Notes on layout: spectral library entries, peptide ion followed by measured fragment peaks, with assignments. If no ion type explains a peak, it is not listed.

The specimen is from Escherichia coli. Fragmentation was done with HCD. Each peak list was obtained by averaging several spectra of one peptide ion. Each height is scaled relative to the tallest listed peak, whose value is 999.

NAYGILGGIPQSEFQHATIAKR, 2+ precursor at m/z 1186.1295
175.120,91 [y1]
186.089,36 [b2]
349.153,52 [b3]
374.253,75 [y3]
406.175,150 [b4]
491.264,63 [a5]
502.233,58 [b5-NH3]
519.260,110 [b5]
615.317,41 [b6-NH3]
632.344,49 [b6]
659.424,52 [y6]
729.362,124 [b8-NH3]
746.387,87 [b8]
756.904,135 [y13++]
796.484,58 [y7]
831.477,47 [a9]
842.452,61 [b9-NH3]
859.474,76 [b9]
870.466,57 [y16++]
927.011,60 [y17++]
1012.063,42 [y19++]
1071.612,47 [y9]
1093.599,46 [y20++]
1177.633,95 [p-NH3++]
1178.120,93 [p-NH3++ M+1]
1287.691,51 [y11]
1495.784,50 [y13-NH3]
1512.803,999 [y13]
1625.885,36 [y14]
1682.910,74 [y15]
1739.936,217 [y16]
Estimated confidence: very strong, 99%